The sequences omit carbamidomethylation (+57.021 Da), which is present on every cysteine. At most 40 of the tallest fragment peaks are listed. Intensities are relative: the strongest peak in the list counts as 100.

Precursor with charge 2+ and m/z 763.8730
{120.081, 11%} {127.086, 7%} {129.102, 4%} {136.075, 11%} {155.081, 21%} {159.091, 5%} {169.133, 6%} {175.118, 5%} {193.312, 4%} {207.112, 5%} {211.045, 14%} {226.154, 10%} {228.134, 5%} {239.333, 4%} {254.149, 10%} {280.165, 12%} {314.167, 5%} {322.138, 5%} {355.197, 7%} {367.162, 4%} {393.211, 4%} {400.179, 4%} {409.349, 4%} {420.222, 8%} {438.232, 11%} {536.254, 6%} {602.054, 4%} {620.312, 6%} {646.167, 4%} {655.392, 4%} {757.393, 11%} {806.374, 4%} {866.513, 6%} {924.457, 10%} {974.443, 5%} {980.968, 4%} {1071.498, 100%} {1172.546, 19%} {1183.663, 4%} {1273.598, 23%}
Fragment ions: {"y1": 175.118, "y6": 757.393, "y8": 974.443, "y9": 1071.498, "y9(2+)": 536.254, "y10": 1172.546, "y11": 1273.598, "b2": 155.081, "b3": 254.149, "b4": 355.197, "b5-18": 438.232, "a2": 127.086, "a3": 226.154, "Imm-W": 159.091}
Sequences that fit:
- GPVTTPGCPEGWLR | 99%
PTMs: only the fixed ones
Molecular formula: C67H103N19O20S
Calculated monoisotopic mass: 1525.7347 Da
Precursor error: -2.2 ppm
Explained intensity: 61%
Cleavages seen: 7 of 13
Observed mass: 1525.731 Da

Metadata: The sample derives from Actinia fragacea. Conditions of this sample: extract: SDT buffer protein extract, trypsin digest. Protein digestion was performed with trypsin. Mass spectrometer: Q Exactive HF.